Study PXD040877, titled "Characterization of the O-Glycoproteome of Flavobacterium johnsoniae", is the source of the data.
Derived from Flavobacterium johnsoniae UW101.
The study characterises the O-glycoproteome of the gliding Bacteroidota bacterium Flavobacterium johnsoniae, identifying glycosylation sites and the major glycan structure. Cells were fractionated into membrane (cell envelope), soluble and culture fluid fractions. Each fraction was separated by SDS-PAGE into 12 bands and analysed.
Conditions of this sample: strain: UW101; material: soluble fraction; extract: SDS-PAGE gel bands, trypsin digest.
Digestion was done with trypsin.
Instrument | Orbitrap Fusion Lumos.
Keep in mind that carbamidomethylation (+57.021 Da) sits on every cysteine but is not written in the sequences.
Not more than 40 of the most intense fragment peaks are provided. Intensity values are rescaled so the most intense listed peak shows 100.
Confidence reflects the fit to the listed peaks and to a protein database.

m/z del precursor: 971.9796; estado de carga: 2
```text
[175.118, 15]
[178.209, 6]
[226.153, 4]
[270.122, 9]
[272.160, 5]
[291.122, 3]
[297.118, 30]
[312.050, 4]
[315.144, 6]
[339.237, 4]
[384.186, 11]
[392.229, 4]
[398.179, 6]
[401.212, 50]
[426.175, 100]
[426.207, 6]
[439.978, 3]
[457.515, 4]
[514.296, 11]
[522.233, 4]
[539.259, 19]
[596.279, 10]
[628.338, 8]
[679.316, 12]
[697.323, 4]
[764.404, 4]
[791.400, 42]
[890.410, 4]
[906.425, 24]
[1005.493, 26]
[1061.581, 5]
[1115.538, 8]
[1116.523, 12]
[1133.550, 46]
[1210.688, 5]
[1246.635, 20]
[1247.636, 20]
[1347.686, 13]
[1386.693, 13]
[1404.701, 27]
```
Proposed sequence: [-17.0265]-QWQLGTIQVDYNLPER
Estimated probability: 0.99
Not ruled out: none
Modifications: cyclisation to pyroglutamate on the N-terminus
Precursor error: -7.1 ppm
Intensity explained: 86%
Source protein: Threonine--tRNA ligase (thrS, A5FP01)
Location: 482-497
Taxon: Flavobacterium johnsoniae
Precursor neutral mass: 1941.945 Da
Assignments: 426.18 (b_3), 401.21 (y_3), 1133.55 (y_9), 791.40 (y_6), 1404.70 (y_12), 1005.49 (y_8), 906.43 (y_7), 1247.64 (y_10 iso1), 1246.64 (y_10), 539.26 (b_4), 175.12 (y_1), 1386.69 (y_12-H2O), 1347.69 (y_11), 1116.52 (y_9-NH3), 679.32 (b_6-H2O), 514.30 (y_4), 384.19 (y_3-NH3), 596.28 (b_5), 270.12 (a_2), 1115.54 (y_9-H2O), 628.34 (y_5), 315.14 (WQ internal), 398.18 (a_3), 272.16 (LGT internal), 522.23 (b_4-NH3), 697.32 (b_6)